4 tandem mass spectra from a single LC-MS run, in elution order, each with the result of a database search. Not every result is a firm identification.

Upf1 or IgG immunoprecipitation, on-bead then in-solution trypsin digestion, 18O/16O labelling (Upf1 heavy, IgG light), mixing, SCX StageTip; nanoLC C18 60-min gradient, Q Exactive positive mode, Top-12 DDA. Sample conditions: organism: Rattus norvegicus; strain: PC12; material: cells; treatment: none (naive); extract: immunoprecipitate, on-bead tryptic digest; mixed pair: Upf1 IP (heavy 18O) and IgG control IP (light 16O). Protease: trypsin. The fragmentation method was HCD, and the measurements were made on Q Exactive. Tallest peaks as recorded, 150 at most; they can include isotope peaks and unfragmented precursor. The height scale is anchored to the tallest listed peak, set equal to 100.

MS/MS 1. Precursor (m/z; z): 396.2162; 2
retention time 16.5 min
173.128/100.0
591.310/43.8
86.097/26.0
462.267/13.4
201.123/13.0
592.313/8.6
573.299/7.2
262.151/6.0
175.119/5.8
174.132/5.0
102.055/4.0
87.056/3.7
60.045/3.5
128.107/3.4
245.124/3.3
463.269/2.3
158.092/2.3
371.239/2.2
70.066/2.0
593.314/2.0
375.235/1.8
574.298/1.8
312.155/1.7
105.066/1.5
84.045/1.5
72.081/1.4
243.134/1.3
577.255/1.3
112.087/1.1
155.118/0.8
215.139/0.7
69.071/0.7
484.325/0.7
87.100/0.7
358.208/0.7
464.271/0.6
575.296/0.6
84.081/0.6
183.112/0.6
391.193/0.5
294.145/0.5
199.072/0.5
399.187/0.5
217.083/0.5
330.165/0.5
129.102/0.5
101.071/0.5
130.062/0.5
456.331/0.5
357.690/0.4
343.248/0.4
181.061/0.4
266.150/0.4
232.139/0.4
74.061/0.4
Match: SIESLSR (moderate, 80%); or SLESLSR (very weak, 10%)
Leucine and isoleucine cannot be told apart here.
Peak labels for the first candidate: a1 at 60.05, immonium E-H2O at 84.05, immonium L/I at 86.10, immonium L/I M+1 at 87.10, immonium E at 102.06, immonium R-NH3 at 112.09, y1-NH3 at 158.09, a2 at 173.13, a2 M+1 at 174.13, y1 at 175.12, b2-H2O at 183.11, int. ES-H2O at 199.07, b2 at 201.12, int. IE-CO at 215.14, int. ES at 217.08, int. IE at 243.13, y2-NH3 at 245.12, y2 at 262.15, b3-H2O at 312.16, b3 at 330.17, y3-NH3 at 358.21, y3 at 375.24, b4-H2O at 399.19, y4 at 462.27, y4 M+1 at 463.27, y4 M+2 at 464.27, y5-H2O at 573.30, y5-H2O M+1 at 574.30, y5-H2O M+2 at 575.30, y5 at 591.31, y5 M+1 at 592.31, y5 M+2 at 593.31

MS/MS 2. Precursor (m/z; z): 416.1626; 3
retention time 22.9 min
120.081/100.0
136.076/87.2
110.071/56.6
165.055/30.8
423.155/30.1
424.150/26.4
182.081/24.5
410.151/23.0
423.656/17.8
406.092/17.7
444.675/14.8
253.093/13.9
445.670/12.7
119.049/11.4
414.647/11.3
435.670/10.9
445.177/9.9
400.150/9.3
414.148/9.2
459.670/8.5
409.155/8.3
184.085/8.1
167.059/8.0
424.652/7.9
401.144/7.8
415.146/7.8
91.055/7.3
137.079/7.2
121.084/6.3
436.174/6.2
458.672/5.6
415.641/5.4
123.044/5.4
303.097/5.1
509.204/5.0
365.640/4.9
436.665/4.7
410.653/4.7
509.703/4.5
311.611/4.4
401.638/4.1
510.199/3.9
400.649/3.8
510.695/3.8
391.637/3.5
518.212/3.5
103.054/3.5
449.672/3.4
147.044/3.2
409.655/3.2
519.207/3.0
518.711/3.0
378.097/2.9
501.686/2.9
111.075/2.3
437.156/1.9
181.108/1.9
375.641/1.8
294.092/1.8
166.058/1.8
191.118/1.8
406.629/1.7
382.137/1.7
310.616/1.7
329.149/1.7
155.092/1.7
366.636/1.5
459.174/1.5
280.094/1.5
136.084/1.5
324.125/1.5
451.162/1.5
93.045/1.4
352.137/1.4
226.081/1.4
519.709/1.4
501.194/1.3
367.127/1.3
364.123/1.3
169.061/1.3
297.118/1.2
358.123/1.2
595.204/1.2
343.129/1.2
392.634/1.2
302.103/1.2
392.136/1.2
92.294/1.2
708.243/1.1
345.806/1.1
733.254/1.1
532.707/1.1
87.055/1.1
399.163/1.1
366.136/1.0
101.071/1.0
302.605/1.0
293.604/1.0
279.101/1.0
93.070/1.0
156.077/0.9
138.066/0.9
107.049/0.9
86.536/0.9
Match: unassigned

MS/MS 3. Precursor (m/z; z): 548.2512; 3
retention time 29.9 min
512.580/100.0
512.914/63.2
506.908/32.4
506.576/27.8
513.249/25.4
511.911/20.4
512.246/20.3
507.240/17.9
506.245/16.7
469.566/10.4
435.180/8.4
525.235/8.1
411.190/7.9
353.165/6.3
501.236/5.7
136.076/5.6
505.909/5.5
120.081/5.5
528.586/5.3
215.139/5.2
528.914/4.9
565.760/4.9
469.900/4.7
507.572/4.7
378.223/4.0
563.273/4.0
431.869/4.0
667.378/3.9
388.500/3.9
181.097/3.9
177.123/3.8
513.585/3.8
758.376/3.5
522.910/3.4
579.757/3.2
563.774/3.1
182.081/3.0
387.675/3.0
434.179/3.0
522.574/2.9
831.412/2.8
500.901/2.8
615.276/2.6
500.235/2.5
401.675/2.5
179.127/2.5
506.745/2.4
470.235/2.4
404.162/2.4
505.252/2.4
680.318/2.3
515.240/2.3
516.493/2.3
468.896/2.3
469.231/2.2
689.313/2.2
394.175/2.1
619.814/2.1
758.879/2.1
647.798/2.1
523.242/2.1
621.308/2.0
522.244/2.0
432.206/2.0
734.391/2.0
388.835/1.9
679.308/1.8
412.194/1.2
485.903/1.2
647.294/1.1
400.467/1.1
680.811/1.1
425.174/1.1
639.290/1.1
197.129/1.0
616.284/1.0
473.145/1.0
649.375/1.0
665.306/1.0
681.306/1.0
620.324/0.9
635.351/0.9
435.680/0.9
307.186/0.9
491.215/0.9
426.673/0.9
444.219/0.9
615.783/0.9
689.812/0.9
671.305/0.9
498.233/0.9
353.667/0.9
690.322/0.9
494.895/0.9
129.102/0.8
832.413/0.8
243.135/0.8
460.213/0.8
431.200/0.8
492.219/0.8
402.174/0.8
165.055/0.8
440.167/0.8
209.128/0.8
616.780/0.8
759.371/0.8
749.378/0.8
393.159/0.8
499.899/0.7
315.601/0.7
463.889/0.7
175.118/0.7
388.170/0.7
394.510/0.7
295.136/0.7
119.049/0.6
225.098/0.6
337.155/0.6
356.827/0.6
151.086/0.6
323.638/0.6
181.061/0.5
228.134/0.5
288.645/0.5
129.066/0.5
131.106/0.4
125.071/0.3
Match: no reliable match

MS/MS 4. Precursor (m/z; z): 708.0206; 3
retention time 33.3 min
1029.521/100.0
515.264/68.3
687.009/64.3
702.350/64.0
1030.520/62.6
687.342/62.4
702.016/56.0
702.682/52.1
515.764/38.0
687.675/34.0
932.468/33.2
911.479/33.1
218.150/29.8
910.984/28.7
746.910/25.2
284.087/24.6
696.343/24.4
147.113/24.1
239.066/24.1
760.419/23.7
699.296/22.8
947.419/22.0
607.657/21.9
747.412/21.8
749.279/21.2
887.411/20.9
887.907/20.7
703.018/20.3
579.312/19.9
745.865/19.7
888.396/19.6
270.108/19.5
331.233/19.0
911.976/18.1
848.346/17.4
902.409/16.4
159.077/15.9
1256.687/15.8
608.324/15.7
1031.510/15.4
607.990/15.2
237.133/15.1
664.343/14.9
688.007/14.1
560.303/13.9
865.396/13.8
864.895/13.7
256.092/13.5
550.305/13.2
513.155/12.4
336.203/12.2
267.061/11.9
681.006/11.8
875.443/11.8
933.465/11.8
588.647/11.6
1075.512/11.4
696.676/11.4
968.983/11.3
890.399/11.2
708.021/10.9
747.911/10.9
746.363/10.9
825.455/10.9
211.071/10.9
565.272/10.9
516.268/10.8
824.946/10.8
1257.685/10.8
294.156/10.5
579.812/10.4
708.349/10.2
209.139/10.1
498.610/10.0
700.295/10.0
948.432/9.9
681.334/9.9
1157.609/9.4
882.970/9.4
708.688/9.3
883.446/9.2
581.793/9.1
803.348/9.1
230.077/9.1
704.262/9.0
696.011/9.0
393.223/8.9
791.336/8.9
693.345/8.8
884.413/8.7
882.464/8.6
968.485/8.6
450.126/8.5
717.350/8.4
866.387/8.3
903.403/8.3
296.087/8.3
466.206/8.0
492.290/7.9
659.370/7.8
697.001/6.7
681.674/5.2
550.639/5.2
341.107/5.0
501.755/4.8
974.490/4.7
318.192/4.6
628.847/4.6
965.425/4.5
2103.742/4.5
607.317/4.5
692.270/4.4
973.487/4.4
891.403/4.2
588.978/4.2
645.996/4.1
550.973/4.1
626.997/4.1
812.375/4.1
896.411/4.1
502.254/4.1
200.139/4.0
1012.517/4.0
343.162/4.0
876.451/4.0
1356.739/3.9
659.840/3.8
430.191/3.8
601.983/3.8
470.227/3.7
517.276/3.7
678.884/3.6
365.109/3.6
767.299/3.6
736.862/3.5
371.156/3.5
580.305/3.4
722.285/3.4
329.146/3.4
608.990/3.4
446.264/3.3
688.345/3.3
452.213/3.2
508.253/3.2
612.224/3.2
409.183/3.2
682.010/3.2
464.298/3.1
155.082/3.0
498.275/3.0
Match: EDDNGVHVVKPGDTVNDIAK (strong, 95%)
Peak labels: y1 at 147.11, int. PG at 155.08, y2-H2O at 200.14, int. VH-CO at 209.14, y2 at 218.15, int. DN at 230.08, int. VH at 237.13, int. PGD at 270.11, int. GVH at 294.16, int. VND at 329.15, y3 at 331.23, int. VHV at 336.20, int. NDI at 343.16, int. PGDT at 371.16, int. GVHV at 393.22, int. DTVN at 430.19, y4 at 446.26, int. HVVK at 464.30, int. PGDTV at 470.23, b5-H2O at 513.16, y10 2+ at 515.26, y10 2+ M+1 at 515.76, y10 2+ M+2 at 516.27, y5 at 560.30, y11 2+ at 579.31, y11 2+ M+1 at 579.81, b6-H2O at 612.22, y12 2+ at 628.85, y6 at 659.37, parent-H2O 3+ at 702.02, parent-H2O 3+ M+1 at 702.35, parent-H2O 3+ M+2 at 702.68, parent-H2O 3+ M+3 at 703.02, parent 3+ at 708.02, parent 3+ M+1 at 708.35, parent 3+ M+2 at 708.69, y14 2+ at 746.91, y14 2+ M+1 at 747.41, y14 2+ M+2 at 747.91, b7-H2O at 749.28, y7 at 760.42, b7 at 767.30, y16 2+ at 824.95, y16 2+ M+1 at 825.46, b8-H2O at 848.35, y8 at 875.44, y8 M+1 at 876.45, b17-H2O 2+ at 887.41, b17-H2O 2+ M+1 at 887.91, b17 2+ at 896.41, y9 at 932.47, y9 M+1 at 933.47, b9-H2O at 947.42, b9 at 965.43, y10 at 1029.52, y10 M+1 at 1030.52, b10-H2O at 1075.51, y11 at 1157.61, y12 at 1256.69, y12 M+1 at 1257.69